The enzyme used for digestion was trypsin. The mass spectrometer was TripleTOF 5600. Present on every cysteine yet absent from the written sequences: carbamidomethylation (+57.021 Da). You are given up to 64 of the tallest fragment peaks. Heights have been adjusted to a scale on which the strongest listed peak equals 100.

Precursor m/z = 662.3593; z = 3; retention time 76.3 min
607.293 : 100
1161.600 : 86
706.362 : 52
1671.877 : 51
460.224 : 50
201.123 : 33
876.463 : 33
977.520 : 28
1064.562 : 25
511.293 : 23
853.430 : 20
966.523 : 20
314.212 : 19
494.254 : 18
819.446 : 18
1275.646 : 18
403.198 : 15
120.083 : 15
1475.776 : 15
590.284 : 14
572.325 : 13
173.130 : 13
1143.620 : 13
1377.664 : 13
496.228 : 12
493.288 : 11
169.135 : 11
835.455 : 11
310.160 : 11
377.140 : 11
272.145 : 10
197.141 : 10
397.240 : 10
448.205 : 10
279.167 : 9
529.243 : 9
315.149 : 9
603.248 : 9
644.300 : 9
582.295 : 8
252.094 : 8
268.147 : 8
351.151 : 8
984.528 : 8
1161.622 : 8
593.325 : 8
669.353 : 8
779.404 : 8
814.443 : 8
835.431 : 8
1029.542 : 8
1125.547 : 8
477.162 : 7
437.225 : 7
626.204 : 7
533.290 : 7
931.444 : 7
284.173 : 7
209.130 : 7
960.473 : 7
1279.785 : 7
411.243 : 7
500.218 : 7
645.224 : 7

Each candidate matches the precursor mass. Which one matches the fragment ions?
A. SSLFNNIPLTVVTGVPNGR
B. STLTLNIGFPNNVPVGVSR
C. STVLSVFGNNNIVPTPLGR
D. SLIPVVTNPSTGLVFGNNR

D, SLIPVVTNPSTGLVFGNNR. b and y ions matched in the spectrum: 0 for A, 1 for B, 0 for C and 14 for D.

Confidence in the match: very high, 99%
What each peak is:
  120.083 imm(F)
  173.130 a2
  201.123 b2
  314.212 b3
  403.198 y3
  460.224 y4
  607.293 y5
  706.362 y6
  779.404 y15-NH3++
  819.446 y7
  876.463 y8
  960.473 y9-NH3
  977.520 y9
  1064.562 y10
  1161.600 y11
  1275.646 y12
  1475.776 y14
  1671.877 y16